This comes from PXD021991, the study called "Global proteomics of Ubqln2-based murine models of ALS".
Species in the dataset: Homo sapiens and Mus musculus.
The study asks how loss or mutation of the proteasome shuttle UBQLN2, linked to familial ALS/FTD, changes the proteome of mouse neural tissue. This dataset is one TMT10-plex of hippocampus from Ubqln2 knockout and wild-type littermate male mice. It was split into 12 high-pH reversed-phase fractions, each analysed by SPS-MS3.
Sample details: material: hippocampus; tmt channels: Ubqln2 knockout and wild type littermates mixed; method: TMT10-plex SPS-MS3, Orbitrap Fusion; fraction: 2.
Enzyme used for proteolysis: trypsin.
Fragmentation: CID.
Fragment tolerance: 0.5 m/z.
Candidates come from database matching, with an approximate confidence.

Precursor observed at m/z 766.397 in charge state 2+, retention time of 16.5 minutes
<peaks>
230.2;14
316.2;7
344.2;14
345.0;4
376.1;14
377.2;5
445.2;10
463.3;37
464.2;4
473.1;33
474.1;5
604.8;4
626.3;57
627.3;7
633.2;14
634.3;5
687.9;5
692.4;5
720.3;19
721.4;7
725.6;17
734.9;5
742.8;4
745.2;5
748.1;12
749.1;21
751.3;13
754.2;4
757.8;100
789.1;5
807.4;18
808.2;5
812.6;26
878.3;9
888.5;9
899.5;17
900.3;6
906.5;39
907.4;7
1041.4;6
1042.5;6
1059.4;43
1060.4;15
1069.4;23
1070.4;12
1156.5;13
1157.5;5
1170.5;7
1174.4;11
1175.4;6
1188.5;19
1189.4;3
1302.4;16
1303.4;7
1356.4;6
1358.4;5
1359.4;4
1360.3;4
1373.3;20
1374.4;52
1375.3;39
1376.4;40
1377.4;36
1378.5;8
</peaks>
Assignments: prec-H2O++ 757.8; y3 626.3; y7 1059.4; b6 906.5; y2 463.3; b2 473.1; y5 812.6; b7 1069.4; y8 1188.5; b4 720.3; b5 807.4; y4 725.6; y6 899.5; y7 M+1 1060.4; b1 344.2; b3 633.2; y1 376.1; b8 1156.5; b7 M+1 1070.4; a2 or y2-H2O 445.2; a6 878.3; b6-H2O 888.5; y3 M+1 627.3; a1 316.2; b4 M+1 721.4; b6 M+1 907.4; y8-H2O 1170.5; y6 M+1 900.3; y7-NH3 1042.5; b3 M+1 634.3; y1 M+1 377.2; b5 M+1 808.2; b2 M+1 474.1; b8 M+1 1157.5; y2 M+1 464.2; y8 M+1 1189.4
Peptide matches:
1) [+229.1629]-NEC[+57.0215]SSVYSK[+229.1629]	99%
Chemical formula: C59[13C]8H108N14[15N]2O22S
Calculated mass: 1530.7754 Da
Explained intensity: 64%
Bonds covered: 8 of 8
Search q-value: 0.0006
Observed mass: 1530.779 Da